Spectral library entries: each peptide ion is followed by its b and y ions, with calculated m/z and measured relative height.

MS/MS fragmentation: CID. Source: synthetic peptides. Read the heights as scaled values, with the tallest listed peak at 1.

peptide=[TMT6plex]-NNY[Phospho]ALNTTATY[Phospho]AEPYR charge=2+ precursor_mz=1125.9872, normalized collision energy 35
344.2131, 0.070 b1
435.2350, 0.910 y3
458.2561, 0.160 b2
564.2776, 0.270 y4
576.2421, 0.040 y9^2
635.3148, 0.310 y5
683.7874, 0.100 y11^2
701.2857, 0.320 b3
740.3294, 0.030 y12^2
772.3228, 0.350 b4
775.8480, 0.030 y13^2
878.3444, 0.370 y6
885.4069, 0.660 b5
897.3628, 0.050 y14^2
954.3843, 0.120 y15^2
979.3921, 0.620 y7
999.4498, 0.720 b6
1050.4292, 1.000 y8
1100.4976, 0.370 b7
1151.4769, 0.430 y9
1201.5452, 0.240 b8
1252.5245, 0.470 y10
1272.5823, 0.140 b9
1366.5675, 0.450 y11
1373.6300, 0.080 b10
1479.6516, 0.330 y12
1550.6887, 0.250 y13
1616.6597, 0.050 b11
1687.6968, 0.150 b12
1793.7184, 0.090 y14
1816.7394, 0.570 b13
1907.7612, 0.120 y15

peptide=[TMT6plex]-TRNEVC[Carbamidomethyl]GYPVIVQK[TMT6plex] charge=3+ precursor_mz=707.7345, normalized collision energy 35
244.1631, 0.010 b2^2
301.1846, 0.020 b3^2
302.2050, 0.020 y3^2
331.2179, 0.010 b1
358.7470, 0.020 y4^2
365.7059, 0.040 b4^2
376.2757, 0.200 y1
415.2401, 0.020 b5^2
456.8076, 0.160 y6^2
487.3190, 0.110 b2
495.2554, 0.060 b6^2
504.3343, 0.420 y2
523.7662, 0.180 b7^2
538.3393, 0.020 y7^2
601.3619, 0.010 b3
603.4027, 0.550 y3
605.2979, 1.000 b8^2
646.8654, 0.010 y9^2
653.8242, 0.370 b9^2
696.3995, 0.030 y10^2
716.4868, 0.320 y4
730.4045, 0.020 b4
759.9005, 0.440 b11^2
760.9208, 0.300 y11^2
809.4346, 0.270 b12^2
815.5552, 0.080 y5
817.9423, 0.020 y12^2
829.4730, 0.030 b5
873.4639, 0.170 b13^2
895.9929, 0.020 y13^2
912.6080, 0.410 y6
989.5036, 0.010 b6
1046.5250, 0.060 b7
1132.6927, 0.020 y8
1209.5884, 0.240 b8
1405.7096, 0.040 b10
1518.7936, 0.020 b11

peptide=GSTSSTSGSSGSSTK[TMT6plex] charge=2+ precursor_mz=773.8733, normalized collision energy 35
376.2757, 0.180 y1
477.3234, 0.250 y2
513.7669, 0.020 y9^2
564.3555, 0.580 y3
607.8068, 0.100 y11^2
608.2522, 0.220 b7
651.3875, 0.380 y4
665.2737, 0.170 b8
701.8466, 0.270 y13^2
708.4089, 1.000 y5
752.3057, 0.310 b9
795.4410, 0.430 y6
839.3377, 0.060 b10
882.4730, 0.650 y7
939.4944, 0.720 y8
983.3912, 0.210 b12
1026.5265, 0.600 y9
1070.4232, 0.150 b13
1127.5742, 0.260 y10
1171.4709, 0.050 b14
1214.6062, 0.300 y11

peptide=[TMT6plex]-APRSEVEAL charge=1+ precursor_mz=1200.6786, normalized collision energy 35
554.3612, 0.070 b3
641.3932, 0.040 b4
770.4358, 0.310 b5
803.4258, 0.010 y7
869.5042, 0.100 b6
900.4785, 0.240 y8
998.5468, 1.000 b7
1069.5840, 0.220 b8

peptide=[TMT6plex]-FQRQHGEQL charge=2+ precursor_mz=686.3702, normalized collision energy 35
377.2386, 0.060 b1
395.2321, 0.020 b4^2
434.2252, 0.020 y7^2
446.2245, 0.010 y4
463.7615, 0.250 b5^2
492.2723, 0.130 b6^2
505.2972, 0.050 b2
556.7936, 0.580 b7^2
583.2834, 0.110 y5
620.8229, 1.000 b8^2
661.3983, 0.100 b3
789.4569, 0.090 b4
867.4431, 0.060 y7
926.5158, 0.070 b5
983.5373, 0.020 b6
995.5017, 0.070 y8
1112.5798, 0.050 b7

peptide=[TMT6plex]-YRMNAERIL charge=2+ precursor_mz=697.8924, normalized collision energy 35
393.2336, 0.055 b1
397.7127, 0.027 b4^2
401.2871, 0.370 y3
433.2312, 0.014 b5^2
497.7525, 0.178 b6^2
501.7793, 0.027 y8^2
530.3297, 0.027 y4
549.3347, 0.110 b2
575.8031, 0.740 b7^2
601.3668, 0.110 y5
632.3451, 1.000 b8^2
680.3751, 0.356 b3
715.4097, 0.068 y6
794.4181, 0.068 b4
846.4502, 0.219 y7
865.4552, 0.068 b5
994.4977, 0.521 b6
1002.5513, 0.027 y8

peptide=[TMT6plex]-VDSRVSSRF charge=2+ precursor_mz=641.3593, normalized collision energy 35
322.1874, 0.011 y2
329.2386, 0.046 b1
376.2141, 0.011 y6^2
393.7372, 0.011 b5^2
419.7301, 0.276 y7^2
444.2656, 0.689 b2
477.2436, 0.057 y8^2
480.7692, 0.057 b7^2
496.2514, 0.034 y4
531.2976, 0.023 b3
558.8198, 1.000 b8^2
595.3198, 0.046 y5
687.3987, 0.034 b4
786.4671, 0.011 b5
838.4530, 0.345 y7
873.4991, 0.011 b6
953.4799, 0.023 y8
960.5312, 0.023 b7

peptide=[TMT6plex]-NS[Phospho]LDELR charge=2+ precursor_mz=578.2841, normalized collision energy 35
175.1190, 0.080 y1
288.2030, 1.000 y2
344.2131, 0.040 b1
417.2456, 0.700 y3
511.2115, 0.150 b2
532.2725, 0.120 y4
624.2955, 0.020 b3
645.3566, 0.440 y5
739.3225, 0.440 b4
812.3550, 0.030 y6
868.3651, 0.600 b5
981.4492, 0.130 b6

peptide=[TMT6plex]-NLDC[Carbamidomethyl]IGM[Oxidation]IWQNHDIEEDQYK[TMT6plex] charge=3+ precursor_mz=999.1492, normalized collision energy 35
344.2131, 0.014 b1
376.2757, 0.125 y1
457.2972, 0.028 b2
539.3391, 0.056 y2
572.3242, 0.167 b3
667.3976, 0.208 y3
703.3435, 0.097 y9^2
732.3548, 0.056 b4
760.3649, 0.028 y10^2
782.4246, 0.097 y4
824.3942, 0.083 y11^2
845.4388, 0.097 b5
864.4134, 0.069 b12^2
902.4603, 0.069 b6
911.4672, 0.139 y5
917.4339, 0.139 y12^2
921.9269, 0.153 b13^2
973.9760, 0.069 y13^2
978.4689, 1.000 b14^2
1040.5098, 0.167 y6
1042.9902, 0.056 b15^2
1047.4937, 0.014 y14^2
1049.4957, 0.069 b7
1076.0044, 0.056 y15^2
1107.5115, 0.056 b16^2
1132.5464, 0.069 y16^2
1153.5939, 0.167 y7
1162.5798, 0.097 b8
1165.0249, 0.111 b17^2
1212.5618, 0.111 y17^2
1229.0542, 0.042 b18^2
1268.6207, 0.167 y8
1270.0752, 0.111 y18^2
1310.5859, 0.056 b19^2
1326.6172, 0.042 y19^2
1348.6591, 0.042 b9
1405.6797, 0.056 y9
1476.7177, 0.028 b10
1519.7227, 0.042 y10
1590.7606, 0.028 b11
1842.8464, 0.028 b13

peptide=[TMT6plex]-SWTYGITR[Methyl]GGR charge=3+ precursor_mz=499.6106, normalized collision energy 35
175.1190, 0.130 y1
230.1430, 0.270 y4^2
232.1404, 0.090 y2
280.6668, 0.040 y5^2
289.1619, 0.320 y3
317.2022, 0.090 b1
337.2088, 0.040 y6^2
365.7196, 0.050 y7^2
447.2512, 0.200 y8^2
459.2786, 1.000 y4
503.2816, 0.050 b2
560.3263, 0.170 y5
590.8147, 0.220 y10^2
604.3292, 0.600 b3
604.8349, 0.390 b8^2
633.3456, 0.170 b9^2
661.8564, 0.810 b10^2
673.4104, 0.180 y6
730.4318, 0.060 y7
767.3926, 0.150 b4
824.4140, 0.550 b5
893.4952, 0.020 y8
937.4981, 0.130 b6
994.5428, 0.040 y9
1038.5458, 0.040 b7